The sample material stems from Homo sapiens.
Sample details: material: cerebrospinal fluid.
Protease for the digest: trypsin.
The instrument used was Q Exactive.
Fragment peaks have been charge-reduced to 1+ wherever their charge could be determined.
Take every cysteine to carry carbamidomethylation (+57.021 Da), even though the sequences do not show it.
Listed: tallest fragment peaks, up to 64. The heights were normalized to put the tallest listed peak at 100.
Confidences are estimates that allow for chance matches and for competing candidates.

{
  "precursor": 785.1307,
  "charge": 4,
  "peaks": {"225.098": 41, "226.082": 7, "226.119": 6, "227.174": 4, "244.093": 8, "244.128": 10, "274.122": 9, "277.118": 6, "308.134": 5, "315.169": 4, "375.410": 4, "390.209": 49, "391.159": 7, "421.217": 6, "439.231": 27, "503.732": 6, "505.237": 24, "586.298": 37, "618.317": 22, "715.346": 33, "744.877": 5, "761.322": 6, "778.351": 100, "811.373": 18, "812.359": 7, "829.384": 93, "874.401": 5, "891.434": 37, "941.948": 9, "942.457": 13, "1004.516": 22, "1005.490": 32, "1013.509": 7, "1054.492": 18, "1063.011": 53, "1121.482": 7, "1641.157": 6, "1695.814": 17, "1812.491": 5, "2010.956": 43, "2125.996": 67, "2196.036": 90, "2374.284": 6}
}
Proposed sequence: HSTIFENLAN[Deamidated]KADRDQYELLCLDNTR (prob. 90%) / HSTIFENLANKADRDQ[Deamidated]YELLCLDNTR (prob. 5%)
The peaks do not settle the modification site.
Elemental formula: C133H209N39O47S
Intensity explained: 83%
Bond coverage: 15 of 25
Stretches of unproven order: H1-S2, T3-I4, K11-D13, R14-E18, N24-R26
Marked peaks, taking the likeliest candidate: 225.098 (b2) | 226.082 (int(EN-H2O)) | 227.174 (int(LL)) | 244.093 (int(EN)) | 244.128 (int(N[Deamidated]K)) | 274.122 (int(LC)) | 277.118 (int(FE)) | 308.134 (b3-H2O) | 315.169 (int(AN[Deamidated]K)) | 390.209 (y3) | 391.159 (int(FEN)) | 421.217 (b4-H2O) | 439.231 (b4) | 505.237 (y4) | 586.298 (b5) | 618.317 (y5) | 715.346 (b6) | 761.322 (y6-NH3) | 778.351 (y6) | 811.373 (b7-H2O) | 812.359 (b7-NH3) | 829.384 (b7) | 874.401 (y7-NH3) | 891.434 (y7) | 942.457 (b8) | 1004.516 (y8) | 1005.490 (y16++) | 1013.509 (b9) | 1054.492 (y17-NH3++) | 1063.011 (y17++) | 1695.814 (y13) | 2196.036 (y18)